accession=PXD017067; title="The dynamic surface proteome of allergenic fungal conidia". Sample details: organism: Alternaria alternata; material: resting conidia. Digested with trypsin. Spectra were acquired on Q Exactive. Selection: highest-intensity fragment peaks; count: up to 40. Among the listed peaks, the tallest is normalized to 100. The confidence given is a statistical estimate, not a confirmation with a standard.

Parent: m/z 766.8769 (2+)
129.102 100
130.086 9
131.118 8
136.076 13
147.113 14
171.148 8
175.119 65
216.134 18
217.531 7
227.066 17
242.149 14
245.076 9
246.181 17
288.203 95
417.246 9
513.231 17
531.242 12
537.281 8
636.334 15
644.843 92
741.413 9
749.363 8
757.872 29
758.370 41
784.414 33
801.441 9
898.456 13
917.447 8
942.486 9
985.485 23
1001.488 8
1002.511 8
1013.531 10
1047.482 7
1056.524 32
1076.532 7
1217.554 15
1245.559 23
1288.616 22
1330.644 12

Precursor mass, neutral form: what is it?
M = (m/z − 1.00728) × 2 = 1531.739 Da.

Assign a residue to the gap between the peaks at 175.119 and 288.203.
The step is 113.084; leucine or isoleucine (L/I) has residue mass 113.084 and matches it.

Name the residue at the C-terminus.
Arginine (R).

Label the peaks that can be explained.
m/z 175.119: y1 +R
m/z 288.203: y2 +L
m/z 417.246: y3 +E
m/z 801.441: y6 +PMR
m/z 1002.511: y8 +SN
m/z 537.281: y9^2 +A
m/z 644.843: y11^2 +SK
m/z 245.076: b2 +(ac)-SD
m/z 531.242: b5 +SKA
m/z 1245.559: b11
m/z 784.414: y6-NH3
m/z 898.456: y7-NH3
m/z 985.485: y8-NH3
m/z 1056.524: y9-NH3
m/z 636.334: y11-NH3^2
m/z 227.066: b2-H2O
m/z 513.231: b5-H2O
m/z 1217.554: a11
m/z 757.872: parent-H2O^2
m/z 758.370: parent-NH3^2
m/z 216.134: internal SK

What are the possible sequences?
(ac)-SDSKASNPMRELR
How sure: very high, 99%

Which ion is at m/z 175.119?
The peak at m/z 175.119 is assigned to y1, which represents the last residue (R), charge 1+.

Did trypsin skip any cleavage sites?
2: after K4 and R10.